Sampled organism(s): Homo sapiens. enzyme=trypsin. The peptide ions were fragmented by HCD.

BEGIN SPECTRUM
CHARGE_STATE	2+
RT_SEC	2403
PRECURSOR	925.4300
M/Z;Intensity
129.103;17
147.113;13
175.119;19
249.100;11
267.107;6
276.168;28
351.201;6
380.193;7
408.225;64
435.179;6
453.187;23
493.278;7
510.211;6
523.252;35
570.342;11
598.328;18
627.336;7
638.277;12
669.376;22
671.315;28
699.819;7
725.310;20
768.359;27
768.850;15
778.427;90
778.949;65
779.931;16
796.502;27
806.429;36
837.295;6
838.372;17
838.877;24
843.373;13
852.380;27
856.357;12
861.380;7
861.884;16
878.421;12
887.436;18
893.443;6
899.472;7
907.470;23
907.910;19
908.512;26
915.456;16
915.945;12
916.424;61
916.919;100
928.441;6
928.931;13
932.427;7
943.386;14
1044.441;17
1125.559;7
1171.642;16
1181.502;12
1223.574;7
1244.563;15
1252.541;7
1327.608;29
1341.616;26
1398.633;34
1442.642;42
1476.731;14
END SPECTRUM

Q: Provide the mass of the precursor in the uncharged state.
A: The neutral mass is 1848.845 Da, from (m/z − 1.00728) × 2.

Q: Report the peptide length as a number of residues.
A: Its length is 18 residues.

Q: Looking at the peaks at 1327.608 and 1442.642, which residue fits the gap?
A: A gap of 115.034 fits asparagine (N) with deamidation, residue mass 115.027.

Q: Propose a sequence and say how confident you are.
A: RAPSSVAHTSMSDN[+0.9840]GGFK, 0.99

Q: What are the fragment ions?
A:
916.919  p-NH3²⁺
408.225  y4
916.424  p-H2O²⁺
1442.642  b14
806.429  b8
523.252  y5
1327.608  b13
852.380  b17²⁺
838.877  y17-NH3²⁺
907.470  b9
669.376  b7
725.310  y7
598.328  b6
838.372  y17-H2O²⁺
129.103  y1-H2O
1044.441  y10
943.386  y9
843.373  b17-H2O²⁺
147.113  y1
638.277  y6
856.357  y8
1181.502  y11
570.342  a6
1125.559  b11
1252.541  y12
351.201  y3
Likely co-fragmented peptide: EWHGPPSQGPSYHDTR (2+, m/z 925.91): y1 175.119, y2 276.168, b3 453.187, b4 510.211, y8 932.427, y11 1244.563, y12 1341.616